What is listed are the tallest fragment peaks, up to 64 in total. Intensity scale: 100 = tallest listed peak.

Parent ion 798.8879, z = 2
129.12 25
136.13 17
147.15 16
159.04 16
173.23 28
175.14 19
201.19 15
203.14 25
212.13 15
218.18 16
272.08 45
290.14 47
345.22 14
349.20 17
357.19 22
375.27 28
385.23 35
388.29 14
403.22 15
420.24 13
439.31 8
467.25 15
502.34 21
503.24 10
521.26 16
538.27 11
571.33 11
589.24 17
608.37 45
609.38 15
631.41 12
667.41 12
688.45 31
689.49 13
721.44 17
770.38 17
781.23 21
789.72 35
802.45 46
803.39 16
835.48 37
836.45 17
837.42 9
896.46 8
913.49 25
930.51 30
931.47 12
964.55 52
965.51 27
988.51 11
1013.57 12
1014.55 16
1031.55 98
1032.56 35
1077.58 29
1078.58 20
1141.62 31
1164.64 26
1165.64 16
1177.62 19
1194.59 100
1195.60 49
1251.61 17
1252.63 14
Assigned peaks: 1194.59 is y11 | 1031.55 is y10 | 1195.60 is y11 13C | 290.14 is b3 | 802.45 is y8 | 272.08 is b3-H2O | 789.72 is parent-H2O++ | 1032.56 is y10 13C | 385.23 is b4-H2O | 688.45 is y7 | 930.51 is y9 | 1077.58 is b10-H2O | 375.27 is a4 | 203.14 is b2 | 129.12 is y1-H2O | 913.49 is y9-NH3 | 502.34 is y5 | 1078.58 is b10-H2O 13C | 1177.62 is y11-NH3 | 175.14 is a2 | 136.13 is Imm-Y | 803.39 is y8 13C | 218.18 is y2 | 147.15 is y1 | 1014.55 is y10-NH3 | 403.22 is b4 | 201.19 is y2-NH3 | 388.29 is y4 | 689.49 is y7 13C | 667.41 is b6 | 931.47 is y9 13C | 1013.57 is y10-H2O | 631.41 is y6 | 538.27 is a5
Matches:
1. VCSIYTQNGENGLAK [near certain, 99%]
Modified residues: none
Precursor error: -0.1 ppm
Share of listed intensity explained: 62%
Bond coverage: 12 of 14
Source protein: Ribosomal biogenesis protein LAS1L (Las1l, A2BE28)
Residues: 487-501
Protein's organism: Mus musculus
Order not shown by the fragments: V1-C2, G12-L13

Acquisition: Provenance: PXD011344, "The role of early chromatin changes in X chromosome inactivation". In terms of species, the sample is from Mus musculus. Cleaved with trypsin. Fragmentation was carried out by HCD, with Orbitrap Fusion as the instrument. Low-resolution MS/MS; allow 0.5 m/z on fragment masses.